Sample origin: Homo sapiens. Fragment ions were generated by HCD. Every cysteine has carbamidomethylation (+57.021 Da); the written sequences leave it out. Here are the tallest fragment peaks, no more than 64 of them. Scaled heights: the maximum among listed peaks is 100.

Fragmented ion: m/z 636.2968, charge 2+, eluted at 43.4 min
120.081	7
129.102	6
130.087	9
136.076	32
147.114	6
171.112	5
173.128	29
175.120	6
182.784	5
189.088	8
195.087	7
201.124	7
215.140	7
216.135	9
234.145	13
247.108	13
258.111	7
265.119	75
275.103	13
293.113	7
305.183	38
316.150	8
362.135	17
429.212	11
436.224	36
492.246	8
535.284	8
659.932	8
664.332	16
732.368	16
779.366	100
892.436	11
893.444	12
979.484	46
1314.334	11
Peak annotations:
* 147.11 = y1 +K
* 234.15 = y2 +S
* 305.18 = y3 +A
* 436.22 = y4 +M
* 535.28 = y5 +V
* 664.33 = y6 +E
* 779.37 = y7 +D
* 892.44 = y8 +L
* 979.48 = y9 +S
* 293.11 = b2 +EY
* 129.10 = y1-H2O
* 130.09 = y1-NH3
* 216.14 = y2-H2O
* 275.10 = b2-H2O
* 362.14 = b3-H2O
* 265.12 = a2
* 173.13 = internal-SL-CO
* 201.12 = internal-SL
* 316.15 = internal-SLD
* 136.08 = immonium Y
* 893.44 = y8 isotope
Peptide call: EYSLDEVMASK 99%
Mods: none | Formula: C54H86N12O21S | Calculated monoisotopic mass: 1270.5751 Da | Bond coverage: 9 of 10 | From protein: Sterol carrier protein 2 (SCP2, P22307) | Location: 203-213 | Protein's organism: Homo sapiens | Residues whose order the peaks leave open: E1-Y2